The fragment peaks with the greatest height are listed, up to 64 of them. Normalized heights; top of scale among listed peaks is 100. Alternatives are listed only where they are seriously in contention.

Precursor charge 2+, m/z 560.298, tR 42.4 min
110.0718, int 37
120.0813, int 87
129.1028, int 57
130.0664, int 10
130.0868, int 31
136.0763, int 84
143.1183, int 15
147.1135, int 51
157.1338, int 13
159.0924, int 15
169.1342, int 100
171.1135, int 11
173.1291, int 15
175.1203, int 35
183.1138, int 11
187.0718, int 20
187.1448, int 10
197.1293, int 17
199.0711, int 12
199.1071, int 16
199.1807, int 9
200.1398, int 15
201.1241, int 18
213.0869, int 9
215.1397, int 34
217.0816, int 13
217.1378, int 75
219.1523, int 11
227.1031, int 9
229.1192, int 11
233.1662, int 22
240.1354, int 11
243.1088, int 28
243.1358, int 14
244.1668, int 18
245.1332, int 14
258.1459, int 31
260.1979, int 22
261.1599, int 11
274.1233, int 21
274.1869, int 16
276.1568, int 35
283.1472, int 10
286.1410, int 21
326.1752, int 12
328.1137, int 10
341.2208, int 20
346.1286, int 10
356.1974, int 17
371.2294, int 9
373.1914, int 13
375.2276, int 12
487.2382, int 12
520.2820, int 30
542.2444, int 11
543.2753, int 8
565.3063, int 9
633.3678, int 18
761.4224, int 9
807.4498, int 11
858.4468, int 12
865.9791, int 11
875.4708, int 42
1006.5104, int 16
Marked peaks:
y1+ +K 147.1135
y2+ +L 260.1979
y4+ +ME 520.2820
y5+ +I 633.3678
y6+ +Q 761.4224
y7+ +N 875.4708
y8+ +M 1006.5104
b2+ +LM 245.1332
b4+ +NQ 487.2382
y1-H2O+ 129.1028
y1-NH3+ 130.0868
y3-H2O+ 371.2294
y7-NH3+ 858.4468
a2+ 217.1378
internal NQI 356.1974
internal QIM 373.1914
Proposed sequence: LMNQIMELK (prob. 0.99)
Formula: C48H86N12O14S2; Bond coverage: 7 of 8; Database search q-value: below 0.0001; Neutral mass: 1118.581 Da; Residues the ladder does not order: M6-E7

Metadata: Protein digestion was performed with trypsin. Note that fragmentation was by HCD.